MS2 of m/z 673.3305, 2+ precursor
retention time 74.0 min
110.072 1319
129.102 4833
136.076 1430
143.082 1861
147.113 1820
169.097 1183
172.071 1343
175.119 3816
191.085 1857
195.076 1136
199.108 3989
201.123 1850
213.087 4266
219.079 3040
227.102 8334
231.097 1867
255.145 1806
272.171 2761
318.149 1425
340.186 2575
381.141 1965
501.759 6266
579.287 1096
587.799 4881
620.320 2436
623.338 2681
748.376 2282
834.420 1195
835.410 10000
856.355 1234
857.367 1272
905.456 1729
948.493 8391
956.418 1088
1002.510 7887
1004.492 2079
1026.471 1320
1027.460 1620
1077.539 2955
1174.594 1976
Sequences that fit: {"GNPELSQSNLMR": 0.99}
Mods: none
Molecular formula: C54H92N18O20S
Precursor error: +0.6 ppm
Intensity explained: 37%
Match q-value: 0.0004
Residues the ladder does not order: G1-N2, S8-M11
Ions assigned: 175.119 is y1, 620.320 is y5, 748.376 is y6, 835.410 is y7, 948.493 is y8, 1077.539 is y9, 1174.594 is y10, 587.799 is y10 2+, 172.071 is b2, 579.287 is y10-NH3 2+, 381.141 is b4-NH3, 340.186 is int PEL

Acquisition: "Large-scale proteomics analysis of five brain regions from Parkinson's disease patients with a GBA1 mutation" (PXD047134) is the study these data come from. This sample is of Homo sapiens origin. Tissue lysed in 5% SDS, S-Trap digestion with trypsin, nanoUPLC C18 (T3 HSS) 150 min gradient, Q Exactive HFX, data-dependent acquisition Top20. Digestion protease: trypsin. The method of fragmentation was HCD.